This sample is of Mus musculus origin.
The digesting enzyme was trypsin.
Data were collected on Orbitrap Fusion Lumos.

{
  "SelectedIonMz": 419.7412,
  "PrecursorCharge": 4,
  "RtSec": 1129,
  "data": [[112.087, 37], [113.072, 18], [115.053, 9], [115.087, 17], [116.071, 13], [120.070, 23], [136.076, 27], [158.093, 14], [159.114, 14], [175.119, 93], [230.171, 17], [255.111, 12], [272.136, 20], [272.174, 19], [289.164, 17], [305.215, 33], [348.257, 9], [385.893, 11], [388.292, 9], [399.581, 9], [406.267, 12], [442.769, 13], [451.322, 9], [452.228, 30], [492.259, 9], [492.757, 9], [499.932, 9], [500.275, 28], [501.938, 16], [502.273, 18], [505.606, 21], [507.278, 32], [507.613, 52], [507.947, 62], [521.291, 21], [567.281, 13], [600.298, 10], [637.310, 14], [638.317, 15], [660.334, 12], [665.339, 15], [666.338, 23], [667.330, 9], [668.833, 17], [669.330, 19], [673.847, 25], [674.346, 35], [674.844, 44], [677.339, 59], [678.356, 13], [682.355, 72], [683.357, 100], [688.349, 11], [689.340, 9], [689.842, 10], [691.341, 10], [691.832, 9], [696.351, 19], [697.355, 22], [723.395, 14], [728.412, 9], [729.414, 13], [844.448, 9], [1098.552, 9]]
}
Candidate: (+304.21)-TDRDK(+304.21)YNR
Confidence: 99%
PTMs: a TMTpro tag on the N-terminus and a TMTpro tag on K5
Chemical formula: C59[13C]14H120N18[15N]4O22
Monoisotopic mass: 1674.9299 Da
Share of listed intensity explained: 23%
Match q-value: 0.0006
Order taken from the database: R3-D4
Ions assigned: y1 at 175.119, y2 at 289.164, y3 at 452.228, y4²⁺ at 442.769, y6³⁺ at 385.893, b1 at 406.267, b2 at 521.291, y1-NH3 at 158.093, y2-NH3 at 272.136, imm R-NH3 at 112.087, imm Y at 136.076, intact tag at 305.215